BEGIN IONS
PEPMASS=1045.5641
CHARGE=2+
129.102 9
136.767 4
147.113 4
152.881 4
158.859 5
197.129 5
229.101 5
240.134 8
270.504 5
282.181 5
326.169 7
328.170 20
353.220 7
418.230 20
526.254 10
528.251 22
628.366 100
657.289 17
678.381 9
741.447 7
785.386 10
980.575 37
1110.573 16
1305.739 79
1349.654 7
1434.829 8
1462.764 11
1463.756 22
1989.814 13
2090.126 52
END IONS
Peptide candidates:
* MPVAEEKPEVPAAIPIAAEK (confidence 99%)
PTMs: none
Elemental formula: C94H156N22O29S
Theoretical neutral mass: 2089.1129 Da
Error: +0.3 ppm
Explained intensity: 82%
From protein: Neurofilament heavy polypeptide-like (LOC113499990, A0A7E5W7G3)
Location: 17-36
Protein's organism: Trichoplusia ni
Termini: one end was not made by the enzyme
Order taken from the database: M1-P2, A4-E5, P8-V10, P11-A13, P15-I16, A17-E19
Peak assignments:
129.102  y1-18
147.113  y1
197.129  internal-PV
229.101  b2
240.134  internal-PAA
282.181  internal-AIP
326.169  internal-PEV
328.170  b3
353.220  internal-PAAI
418.230  y4
526.254  internal-PVAEE
528.251  b5
628.366  y6
657.289  b6
741.447  y7
785.386  b7
980.575  y10
1305.739  y13
1462.764  b14
2090.126  parent

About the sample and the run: Species in the dataset: Spodoptera frugiperda and Trichoplusia ni. Sample conditions: strain: High Five; material: cells; extract: tryptic peptides, high pH reversed-phase prefractionated; method: MaxQuant Andromeda peak list, HCD FTMS. The digest was prepared with trypsin. Multiply charged fragments may be listed at their singly charged m/z, since the data were charge-deconvoluted.